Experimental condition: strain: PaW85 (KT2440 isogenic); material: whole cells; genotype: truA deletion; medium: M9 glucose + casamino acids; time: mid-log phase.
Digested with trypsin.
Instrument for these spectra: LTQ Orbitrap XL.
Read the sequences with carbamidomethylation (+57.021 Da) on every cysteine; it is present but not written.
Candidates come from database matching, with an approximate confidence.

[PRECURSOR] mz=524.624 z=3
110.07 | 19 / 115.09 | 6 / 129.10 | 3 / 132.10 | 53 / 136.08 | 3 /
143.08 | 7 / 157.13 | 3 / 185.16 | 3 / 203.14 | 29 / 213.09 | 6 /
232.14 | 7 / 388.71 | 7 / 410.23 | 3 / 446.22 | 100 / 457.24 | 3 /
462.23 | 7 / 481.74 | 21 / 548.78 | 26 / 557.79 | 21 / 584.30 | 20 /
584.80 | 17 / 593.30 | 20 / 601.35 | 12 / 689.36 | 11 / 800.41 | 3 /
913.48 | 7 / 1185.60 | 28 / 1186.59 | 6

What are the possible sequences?
VMRPSQTLNSAIAAL - 0.90

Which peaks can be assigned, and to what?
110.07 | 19 ? / 115.09 | 6 int. AA-CO / 129.10 | 3 ? / 132.10 | 53 y(1)+ / 136.08 | 3 ? /
143.08 | 7 int. AA / 157.13 | 3 ? / 185.16 | 3 ? / 203.14 | 29 y(2)+ / 213.09 | 6 ? /
232.14 | 7 ? / 388.71 | 7 ? / 410.23 | 3 ? / 446.22 | 100 ? / 457.24 | 3 b(8)++ /
462.23 | 7 ? / 481.74 | 21 ? / 548.78 | 26 b(10)-H2O++ / 557.79 | 21 b(10)++ / 584.30 | 20 b(11)-H2O++ /
584.80 | 17 b(11)-NH3++ / 593.30 | 20 b(11)++ / 601.35 | 12 ? / 689.36 | 11 ? / 800.41 | 3 b(7)+ /
913.48 | 7 b(8)+ / 1185.60 | 28 b(11)+ / 1186.59 | 6 ?

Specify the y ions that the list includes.
y1 and y2.

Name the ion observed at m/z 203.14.
m/z 203.14 is due to y(2)+, that is, the last 2 residues (AL), charge 1+.

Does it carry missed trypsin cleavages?
None were missed.

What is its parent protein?
Isocitrate dehydrogenase [NADP] (idh, Q88FS1), residues 727 to 741.